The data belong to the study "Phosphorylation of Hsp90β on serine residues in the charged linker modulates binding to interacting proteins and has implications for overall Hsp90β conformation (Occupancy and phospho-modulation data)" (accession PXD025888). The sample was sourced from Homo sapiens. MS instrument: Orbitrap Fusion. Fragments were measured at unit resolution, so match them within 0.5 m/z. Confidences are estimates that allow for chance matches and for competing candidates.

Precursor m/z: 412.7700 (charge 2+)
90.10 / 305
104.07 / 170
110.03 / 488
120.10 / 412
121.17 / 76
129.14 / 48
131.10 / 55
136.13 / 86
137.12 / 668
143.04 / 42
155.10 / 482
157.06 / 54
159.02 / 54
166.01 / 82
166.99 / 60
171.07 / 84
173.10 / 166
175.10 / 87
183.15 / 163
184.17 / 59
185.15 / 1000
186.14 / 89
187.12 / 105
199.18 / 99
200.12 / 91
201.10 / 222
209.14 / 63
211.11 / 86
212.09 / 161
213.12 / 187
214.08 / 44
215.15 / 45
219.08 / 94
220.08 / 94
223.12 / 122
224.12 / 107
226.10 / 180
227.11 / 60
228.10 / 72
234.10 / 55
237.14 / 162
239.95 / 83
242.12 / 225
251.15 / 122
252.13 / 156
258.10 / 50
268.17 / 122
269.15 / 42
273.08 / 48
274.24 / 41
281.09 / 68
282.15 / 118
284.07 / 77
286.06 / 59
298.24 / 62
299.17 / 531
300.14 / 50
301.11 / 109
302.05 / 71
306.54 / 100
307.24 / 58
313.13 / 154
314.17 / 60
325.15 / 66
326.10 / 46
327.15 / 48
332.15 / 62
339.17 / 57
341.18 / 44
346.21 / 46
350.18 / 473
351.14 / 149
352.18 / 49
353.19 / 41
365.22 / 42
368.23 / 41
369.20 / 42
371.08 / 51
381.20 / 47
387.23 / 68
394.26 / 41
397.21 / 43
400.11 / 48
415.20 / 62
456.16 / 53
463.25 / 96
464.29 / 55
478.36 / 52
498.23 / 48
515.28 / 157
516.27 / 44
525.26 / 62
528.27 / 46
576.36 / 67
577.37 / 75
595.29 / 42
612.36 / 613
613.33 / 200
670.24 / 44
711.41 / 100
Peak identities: {"185.15": "a2", "137.12": "y1-H2O", "612.36": "y6", "299.17": "y3", "155.10": "y1", "242.12": "y2", "613.33": "y6 M+1", "213.12": "b2", "282.15": "b3-H2O or y3-NH3", "711.41": "y7", "525.26": "y5", "595.29": "y6-NH3", "394.26": "y4-H2O"}
First choice: LVSLIGSK[Label:13C(6)15N(2)]
Confidence: confident, 99%
Close rivals: none close
Modifications: a heavy SILAC label on K8
Molecular formula: C31[13C]6H69N7[15N]2O11
Calculated mass: 823.5259 Da
Mass error: -0.5 ppm
Share of listed intensity explained: 34%
Protein: Proteasome subunit alpha type-1 (PSMA1, P25786)
Observed mass: 823.525 Da
Residues the ladder does not order: none